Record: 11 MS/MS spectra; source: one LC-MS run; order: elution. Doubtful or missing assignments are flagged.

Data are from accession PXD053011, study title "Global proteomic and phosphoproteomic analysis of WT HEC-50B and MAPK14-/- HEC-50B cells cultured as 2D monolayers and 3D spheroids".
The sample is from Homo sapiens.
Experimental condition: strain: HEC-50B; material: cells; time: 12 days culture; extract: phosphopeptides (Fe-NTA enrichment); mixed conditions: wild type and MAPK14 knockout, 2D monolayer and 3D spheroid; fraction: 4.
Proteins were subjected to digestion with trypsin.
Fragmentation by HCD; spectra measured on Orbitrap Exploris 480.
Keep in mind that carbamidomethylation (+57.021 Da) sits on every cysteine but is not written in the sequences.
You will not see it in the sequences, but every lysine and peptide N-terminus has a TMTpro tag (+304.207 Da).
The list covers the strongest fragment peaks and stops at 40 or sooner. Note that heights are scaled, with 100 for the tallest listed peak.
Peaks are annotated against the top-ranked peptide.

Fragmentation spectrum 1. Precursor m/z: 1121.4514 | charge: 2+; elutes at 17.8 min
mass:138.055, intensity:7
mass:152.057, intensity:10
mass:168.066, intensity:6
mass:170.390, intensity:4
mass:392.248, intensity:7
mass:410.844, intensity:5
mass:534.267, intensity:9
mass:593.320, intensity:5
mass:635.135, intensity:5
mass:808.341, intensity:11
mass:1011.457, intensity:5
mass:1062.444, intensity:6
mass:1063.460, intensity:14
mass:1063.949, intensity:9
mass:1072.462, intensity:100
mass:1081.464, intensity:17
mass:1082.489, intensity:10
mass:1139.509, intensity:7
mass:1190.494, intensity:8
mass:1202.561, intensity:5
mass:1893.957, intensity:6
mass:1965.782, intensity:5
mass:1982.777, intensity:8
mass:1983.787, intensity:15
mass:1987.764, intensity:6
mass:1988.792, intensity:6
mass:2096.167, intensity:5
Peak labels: b1+ 392.25 | y6+ 534.27 | b4+ 593.32 | y8+ 808.34 | b9+ 1011.46 | y12-H3PO4+ 1062.44 | precursor-H3PO4++ 1072.46 | b10+ 1082.49 | b11+ 1139.51 | y14-H3PO4+ 1190.49
Proposed sequence: SGGSGGCSGAGGAS(+79.97)NCGTGSGR (prob. 85%)
Calculated mass: 2240.8861 Da
Taxon: Homo sapiens

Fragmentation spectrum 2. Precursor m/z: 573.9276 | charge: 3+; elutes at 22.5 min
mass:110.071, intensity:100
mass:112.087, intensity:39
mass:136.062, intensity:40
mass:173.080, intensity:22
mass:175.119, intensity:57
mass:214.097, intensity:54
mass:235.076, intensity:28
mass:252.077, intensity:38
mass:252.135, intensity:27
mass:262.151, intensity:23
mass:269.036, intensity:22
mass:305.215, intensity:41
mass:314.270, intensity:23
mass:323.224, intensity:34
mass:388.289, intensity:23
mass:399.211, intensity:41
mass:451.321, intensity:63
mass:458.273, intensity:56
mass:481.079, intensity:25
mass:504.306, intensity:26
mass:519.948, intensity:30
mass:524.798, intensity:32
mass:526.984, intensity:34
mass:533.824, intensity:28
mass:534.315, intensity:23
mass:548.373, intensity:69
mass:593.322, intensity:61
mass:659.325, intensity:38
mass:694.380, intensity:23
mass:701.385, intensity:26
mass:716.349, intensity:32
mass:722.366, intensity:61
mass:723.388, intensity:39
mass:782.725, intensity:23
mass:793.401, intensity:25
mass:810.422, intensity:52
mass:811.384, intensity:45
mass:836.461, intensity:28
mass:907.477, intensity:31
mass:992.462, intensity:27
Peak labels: Imm-H 110.07 | Imm-R-NH3 112.09 | y1+ 175.12 | y2+ 262.15 | whole tag 305.22 | y3+ 399.21 | b3+ 593.32 | y5+ 659.33 | b4+ 722.37 | b5+ 793.40
Proposed sequence: SSNEATS(+79.97)PYHSR (prob. 90%); SSNEAT(+79.97)SPYHSR (prob. 5%)
Localization is not certain.
Calculated mass: 1718.7586 Da
Taxon: Homo sapiens

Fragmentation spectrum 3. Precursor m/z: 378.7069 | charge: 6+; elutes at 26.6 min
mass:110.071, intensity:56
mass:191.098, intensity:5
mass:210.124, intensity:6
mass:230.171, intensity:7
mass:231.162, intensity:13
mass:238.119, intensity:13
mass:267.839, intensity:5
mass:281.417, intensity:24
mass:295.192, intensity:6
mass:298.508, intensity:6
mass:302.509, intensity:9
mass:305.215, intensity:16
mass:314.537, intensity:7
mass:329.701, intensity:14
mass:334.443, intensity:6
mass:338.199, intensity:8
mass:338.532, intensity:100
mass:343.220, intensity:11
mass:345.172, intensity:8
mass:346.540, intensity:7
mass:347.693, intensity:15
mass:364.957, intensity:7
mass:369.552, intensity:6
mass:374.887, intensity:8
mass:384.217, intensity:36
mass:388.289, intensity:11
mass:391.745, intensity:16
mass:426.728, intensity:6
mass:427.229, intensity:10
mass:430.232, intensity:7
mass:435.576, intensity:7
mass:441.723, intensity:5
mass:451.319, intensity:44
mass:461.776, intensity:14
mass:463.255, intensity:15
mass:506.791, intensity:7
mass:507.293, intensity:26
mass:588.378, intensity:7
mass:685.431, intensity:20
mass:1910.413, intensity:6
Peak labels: Imm-H 110.07 | b1++ 231.16 | b4+++ 267.84 | whole tag 305.22 | b6+++ 338.53 | y3++ 343.22 | b7+++ 384.22 | y4++ 391.75 | b9+++ 435.58 | y1+ 451.32 | y6-H3PO4++ 461.78 | b6++ 507.29 | y2+ 588.38 | y3+ 685.43
Proposed sequence: RSPRPDHPGT(+79.97)PPHK (prob. 99%)
Calculated mass: 2266.1981 Da
Taxon: Homo sapiens

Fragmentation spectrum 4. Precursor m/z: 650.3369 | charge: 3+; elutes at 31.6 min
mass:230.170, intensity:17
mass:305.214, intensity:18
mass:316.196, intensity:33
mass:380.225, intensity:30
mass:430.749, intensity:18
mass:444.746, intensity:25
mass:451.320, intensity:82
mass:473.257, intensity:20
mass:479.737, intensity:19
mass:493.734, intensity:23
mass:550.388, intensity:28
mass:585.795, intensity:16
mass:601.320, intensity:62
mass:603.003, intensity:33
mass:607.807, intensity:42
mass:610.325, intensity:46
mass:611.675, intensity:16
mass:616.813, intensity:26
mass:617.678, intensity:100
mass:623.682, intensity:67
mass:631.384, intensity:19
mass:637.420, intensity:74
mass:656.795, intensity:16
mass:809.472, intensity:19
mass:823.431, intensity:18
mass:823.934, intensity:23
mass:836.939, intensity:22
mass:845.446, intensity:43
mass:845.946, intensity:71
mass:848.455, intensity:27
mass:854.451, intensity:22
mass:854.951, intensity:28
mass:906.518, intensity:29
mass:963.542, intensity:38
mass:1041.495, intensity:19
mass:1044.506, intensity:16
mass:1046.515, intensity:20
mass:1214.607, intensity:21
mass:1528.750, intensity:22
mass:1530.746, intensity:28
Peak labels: whole tag 305.21 | b3-H3PO4++ 316.20 | b4-H3PO4++ 380.23 | b5-H3PO4++ 444.75 | y1+ 451.32 | b6-H3PO4++ 473.26 | b5++ 493.73 | y2+ 550.39 | b9-H3PO4++ 607.81 | precursor-H3PO4+++ 617.68 | b3-H3PO4+ 631.38 | y3+ 637.42 | b9++ 656.80 | y5+ 809.47 | y6+ 906.52 | y7+ 963.54 | b9-H3PO4+ 1214.61
Proposed sequence: RTS(+79.97)QEGPGDSVK (prob. 75%); RT(+79.97)SQEGPGDSVK (prob. 25%)
Localization is not certain.
Taxon: Homo sapiens

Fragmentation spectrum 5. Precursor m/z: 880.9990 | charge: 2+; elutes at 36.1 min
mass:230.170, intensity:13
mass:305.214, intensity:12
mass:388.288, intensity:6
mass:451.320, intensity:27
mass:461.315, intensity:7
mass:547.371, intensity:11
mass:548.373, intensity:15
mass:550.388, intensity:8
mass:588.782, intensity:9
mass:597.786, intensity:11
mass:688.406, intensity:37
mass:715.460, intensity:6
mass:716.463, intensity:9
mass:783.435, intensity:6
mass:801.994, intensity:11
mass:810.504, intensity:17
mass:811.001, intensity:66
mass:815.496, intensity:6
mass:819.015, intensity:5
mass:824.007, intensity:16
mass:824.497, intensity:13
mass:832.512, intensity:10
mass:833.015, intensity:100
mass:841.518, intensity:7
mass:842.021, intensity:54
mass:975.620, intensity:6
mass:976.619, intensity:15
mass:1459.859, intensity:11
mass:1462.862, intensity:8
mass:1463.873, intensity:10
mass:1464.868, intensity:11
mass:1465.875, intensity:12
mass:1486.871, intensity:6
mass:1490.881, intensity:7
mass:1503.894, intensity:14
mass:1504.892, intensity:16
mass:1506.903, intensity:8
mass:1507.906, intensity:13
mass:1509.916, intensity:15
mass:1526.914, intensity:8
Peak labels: whole tag 305.21 | y1+ 451.32 | b1+ 461.32 | y2+ 550.39 | b8-NH3++ 597.79 | b4-H3PO4+ 688.41 | y6+ 975.62
Proposed sequence: RGTS(+79.97)PVTQVK (prob. 80%); RGT(+79.97)SPVTQVK (prob. 10%)
Localization is not certain.
Taxon: Homo sapiens

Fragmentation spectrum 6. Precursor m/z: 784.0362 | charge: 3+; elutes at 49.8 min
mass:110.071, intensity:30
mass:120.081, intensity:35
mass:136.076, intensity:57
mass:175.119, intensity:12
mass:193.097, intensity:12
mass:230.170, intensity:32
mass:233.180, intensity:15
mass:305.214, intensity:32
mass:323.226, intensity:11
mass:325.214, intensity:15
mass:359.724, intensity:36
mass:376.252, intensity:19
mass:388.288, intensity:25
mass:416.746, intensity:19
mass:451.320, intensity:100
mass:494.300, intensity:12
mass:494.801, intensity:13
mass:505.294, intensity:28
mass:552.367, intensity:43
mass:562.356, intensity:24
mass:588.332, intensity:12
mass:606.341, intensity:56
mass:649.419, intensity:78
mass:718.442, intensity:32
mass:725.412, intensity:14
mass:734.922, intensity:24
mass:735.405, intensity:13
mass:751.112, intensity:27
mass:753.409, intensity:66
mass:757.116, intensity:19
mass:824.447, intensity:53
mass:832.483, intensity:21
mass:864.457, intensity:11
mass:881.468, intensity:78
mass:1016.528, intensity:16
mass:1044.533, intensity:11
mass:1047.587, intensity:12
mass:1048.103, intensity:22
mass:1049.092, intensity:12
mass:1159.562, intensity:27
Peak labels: Imm-F 120.08 | Imm-Y 136.08 | whole tag 305.21 | y3++ 325.21 | y4-H3PO4++ 359.72 | b1+ 376.25 | y5-H3PO4++ 416.75 | y1+ 451.32 | b2+ 505.29 | y2+ 552.37 | b3-H2O+ 588.33 | b3+ 606.34 | y3+ 649.42 | y4-H3PO4+ 718.44 | a4+ 725.41 | b4-H2O+ 735.41 | b4+ 753.41 | b5+ 824.45 | y5-H3PO4+ 832.48 | b6+ 881.47 | b7+ 1044.53 | b8+ 1159.56
Proposed sequence: AETFAGYDCTNS(+79.97)PTK (prob. 99%)
Calculated mass: 2349.0845 Da
Taxon: Homo sapiens

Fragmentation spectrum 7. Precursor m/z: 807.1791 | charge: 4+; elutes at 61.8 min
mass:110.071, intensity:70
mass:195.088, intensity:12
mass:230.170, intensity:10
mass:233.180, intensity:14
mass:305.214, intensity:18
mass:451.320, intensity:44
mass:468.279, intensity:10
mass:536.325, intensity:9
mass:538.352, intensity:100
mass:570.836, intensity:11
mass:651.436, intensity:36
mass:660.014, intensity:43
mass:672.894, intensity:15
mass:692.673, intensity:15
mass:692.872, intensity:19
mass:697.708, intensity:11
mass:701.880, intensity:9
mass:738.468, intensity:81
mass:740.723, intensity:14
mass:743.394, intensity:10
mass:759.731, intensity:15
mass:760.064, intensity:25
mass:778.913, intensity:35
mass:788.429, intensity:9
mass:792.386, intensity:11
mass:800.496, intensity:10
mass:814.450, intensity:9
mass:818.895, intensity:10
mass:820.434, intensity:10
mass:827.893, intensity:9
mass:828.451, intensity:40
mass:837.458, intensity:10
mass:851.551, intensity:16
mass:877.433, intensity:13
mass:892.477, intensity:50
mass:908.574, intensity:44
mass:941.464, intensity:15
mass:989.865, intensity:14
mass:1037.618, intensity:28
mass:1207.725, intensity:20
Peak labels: Imm-H 110.07 | HG internal 195.09 | whole tag 305.21 | y1+ 451.32 | b1+ 468.28 | b4++ 536.33 | y2+ 538.35 | b5-H3PO4++ 570.84 | y3+ 651.44 | y10++ 672.89 | b13+++ 692.67 | b7-H3PO4++ 692.87 | y4+ 738.47 | b8-H3PO4++ 743.39 | b9-H3PO4++ 778.91 | b8++ 792.39 | b9-H2O++ 818.90 | b10-H3PO4++ 828.45 | y5+ 851.55 | b10++ 877.43 | b11-H3PO4++ 892.48 | y6+ 908.57 | b11++ 941.46 | y7+ 1037.62 | y9+ 1207.73
Proposed sequence: YNGKS(+79.97)EDTAVQHGLEGLSISK (prob. 95%)
Calculated mass: 3224.6900 Da
Taxon: Homo sapiens

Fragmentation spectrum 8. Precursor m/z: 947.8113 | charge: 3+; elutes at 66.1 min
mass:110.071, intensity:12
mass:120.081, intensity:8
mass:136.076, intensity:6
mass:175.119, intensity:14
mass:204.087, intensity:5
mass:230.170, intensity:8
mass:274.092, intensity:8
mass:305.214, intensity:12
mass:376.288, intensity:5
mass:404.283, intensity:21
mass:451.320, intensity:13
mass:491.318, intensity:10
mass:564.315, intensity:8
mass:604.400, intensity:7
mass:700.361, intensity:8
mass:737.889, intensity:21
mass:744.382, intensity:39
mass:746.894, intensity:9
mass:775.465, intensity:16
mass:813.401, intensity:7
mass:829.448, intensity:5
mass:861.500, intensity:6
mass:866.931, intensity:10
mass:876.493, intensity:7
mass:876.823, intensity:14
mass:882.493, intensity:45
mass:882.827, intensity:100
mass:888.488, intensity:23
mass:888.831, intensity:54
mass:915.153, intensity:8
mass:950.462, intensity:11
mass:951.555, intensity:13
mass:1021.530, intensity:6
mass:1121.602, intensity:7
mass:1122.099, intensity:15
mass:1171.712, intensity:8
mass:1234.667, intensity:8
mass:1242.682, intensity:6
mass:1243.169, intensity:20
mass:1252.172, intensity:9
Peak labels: Imm-H 110.07 | y1+ 175.12 | whole tag 305.21 | a1+ 376.29 | b1+ 404.28 | b2+ 491.32 | b3+ 604.40 | y13-H3PO4++ 737.89 | y6+ 744.38 | b5+ 775.47 | y7-H3PO4+ 813.40 | b14-H2O++ 888.49 | precursor-H3PO4+++ 915.15 | y8-H3PO4+ 950.46 | b9-H3PO4+ 1171.71
Proposed sequence: VSIGNITLS(+79.97)PAISRHS(+79.97)PVQMNR (prob. 65%); VSIGNIT(+79.97)LSPAISRHS(+79.97)PVQMNR (prob. 20%)
Localization is not certain.
Taxon: Homo sapiens

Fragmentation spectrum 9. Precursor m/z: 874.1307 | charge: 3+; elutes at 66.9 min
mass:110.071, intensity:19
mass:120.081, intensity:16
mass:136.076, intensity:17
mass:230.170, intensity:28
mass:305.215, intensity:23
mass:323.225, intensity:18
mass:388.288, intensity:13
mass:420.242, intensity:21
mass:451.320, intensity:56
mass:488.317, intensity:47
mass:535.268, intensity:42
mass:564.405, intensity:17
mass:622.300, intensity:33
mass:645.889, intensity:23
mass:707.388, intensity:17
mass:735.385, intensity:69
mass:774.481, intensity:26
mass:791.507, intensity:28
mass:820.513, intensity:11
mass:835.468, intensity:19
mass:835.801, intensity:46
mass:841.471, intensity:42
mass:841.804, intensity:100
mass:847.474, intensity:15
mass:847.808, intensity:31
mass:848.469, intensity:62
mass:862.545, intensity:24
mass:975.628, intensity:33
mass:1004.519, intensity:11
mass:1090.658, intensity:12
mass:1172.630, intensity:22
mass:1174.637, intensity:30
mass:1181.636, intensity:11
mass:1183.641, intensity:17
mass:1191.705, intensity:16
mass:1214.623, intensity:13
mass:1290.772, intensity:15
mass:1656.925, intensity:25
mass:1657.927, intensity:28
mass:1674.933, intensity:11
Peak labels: whole tag 305.22 | b1+ 420.24 | y1+ 451.32 | y6++ 488.32 | b2+ 535.27 | b3+ 622.30 | y9++ 645.89 | a4+ 707.39 | b4+ 735.39 | y4-NH3+ 774.48 | y4+ 791.51 | precursor-H3PO4+++ 841.47 | precursor-H3PO4+++ isotope 841.80 | b5+ 848.47 | y5+ 862.55 | y6+ 975.63 | b7-H3PO4+ 1004.52 | y7+ 1090.66 | y8+ 1191.71 | y9+ 1290.77 | y13-H3PO4+ 1674.93
Proposed sequence: DDSIISS(+79.97)LDVTDIAPSRK (prob. 70%); DDSIIS(+79.97)SLDVTDIAPSRK (prob. 25%)
Localization is not certain.
Taxon: Homo sapiens

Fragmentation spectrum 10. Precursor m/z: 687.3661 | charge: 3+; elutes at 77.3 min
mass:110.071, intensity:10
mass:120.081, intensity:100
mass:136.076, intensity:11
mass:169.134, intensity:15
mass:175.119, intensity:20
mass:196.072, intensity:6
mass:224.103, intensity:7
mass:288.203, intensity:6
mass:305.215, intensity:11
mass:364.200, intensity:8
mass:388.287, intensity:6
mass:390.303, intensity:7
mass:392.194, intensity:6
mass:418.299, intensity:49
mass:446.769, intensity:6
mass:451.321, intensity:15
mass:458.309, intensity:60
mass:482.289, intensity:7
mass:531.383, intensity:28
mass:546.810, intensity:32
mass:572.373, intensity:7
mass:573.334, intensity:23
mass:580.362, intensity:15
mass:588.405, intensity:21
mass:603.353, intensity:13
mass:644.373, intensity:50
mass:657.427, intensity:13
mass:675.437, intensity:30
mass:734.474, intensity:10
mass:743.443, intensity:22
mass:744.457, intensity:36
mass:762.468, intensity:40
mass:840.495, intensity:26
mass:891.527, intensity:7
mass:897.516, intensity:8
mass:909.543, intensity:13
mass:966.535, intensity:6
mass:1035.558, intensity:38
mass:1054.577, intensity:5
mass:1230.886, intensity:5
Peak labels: Imm-F 120.08 | y1+ 175.12 | y2+ 288.20 | whole tag 305.22 | a1+ 390.30 | b1+ 418.30 | y4+ 458.31 | b2+ 531.38 | y5+ 573.33 | b3+ 588.41 | y6+ 644.37 | b4-H2O+ 657.43 | b4+ 675.44 | a5+ 734.47 | y7+ 743.44 | b5-H2O+ 744.46 | b5+ 762.47 | y8+ 840.50 | b6-H2O+ 891.53 | y9+ 897.52 | b6+ 909.54 | y10-H3PO4+ 966.54
Proposed sequence: LLGSSFSS(+79.97)GPVADGIIR (prob. 85%); LLGSSFS(+79.97)SGPVADGIIR (prob. 15%)
Localization is not certain.
Calculated mass: 2059.0676 Da
Taxon: Homo sapiens

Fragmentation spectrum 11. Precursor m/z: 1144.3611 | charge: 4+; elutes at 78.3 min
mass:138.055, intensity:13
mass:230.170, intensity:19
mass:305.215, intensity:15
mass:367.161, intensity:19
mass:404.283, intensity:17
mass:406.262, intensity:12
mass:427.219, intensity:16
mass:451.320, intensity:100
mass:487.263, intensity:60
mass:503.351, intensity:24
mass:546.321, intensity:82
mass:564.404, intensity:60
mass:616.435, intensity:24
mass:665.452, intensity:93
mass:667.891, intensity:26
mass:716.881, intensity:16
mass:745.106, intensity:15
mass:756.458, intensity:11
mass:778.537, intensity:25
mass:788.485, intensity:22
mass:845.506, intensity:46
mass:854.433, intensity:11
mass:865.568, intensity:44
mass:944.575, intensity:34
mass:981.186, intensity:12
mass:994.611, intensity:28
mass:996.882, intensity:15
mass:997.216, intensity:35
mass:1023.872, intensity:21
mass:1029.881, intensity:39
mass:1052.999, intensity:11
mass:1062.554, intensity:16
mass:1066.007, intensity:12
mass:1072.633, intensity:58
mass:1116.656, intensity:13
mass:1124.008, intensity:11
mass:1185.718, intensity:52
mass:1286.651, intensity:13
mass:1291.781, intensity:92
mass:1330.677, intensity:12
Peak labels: whole tag 305.22 | b1+ 406.26 | PSLE internal 427.22 | y1+ 451.32 | b3-H3PO4+ 546.32 | y2+ 564.40 | y3+ 665.45 | b10-H3PO4++ 667.89 | b10++ 716.88 | b5-H3PO4+ 756.46 | y4+ 778.54 | b5+ 854.43 | y5+ 865.57 | y6+ 994.61 | y9+ 1291.78
Proposed sequence: TAS(+79.97)PLPLRPDAPVEKS(+79.97)PEETATQVPSLESLTLK (prob. 70%); TAS(+79.97)PLPLRPDAPVEKSPEET(+79.97)ATQVPSLESLTLK (prob. 10%); TAS(+79.97)PLPLRPDAPVEKSPEETAT(+79.97)QVPSLESLTLK (prob. 10%)
Localization is not certain.
Taxon: Homo sapiens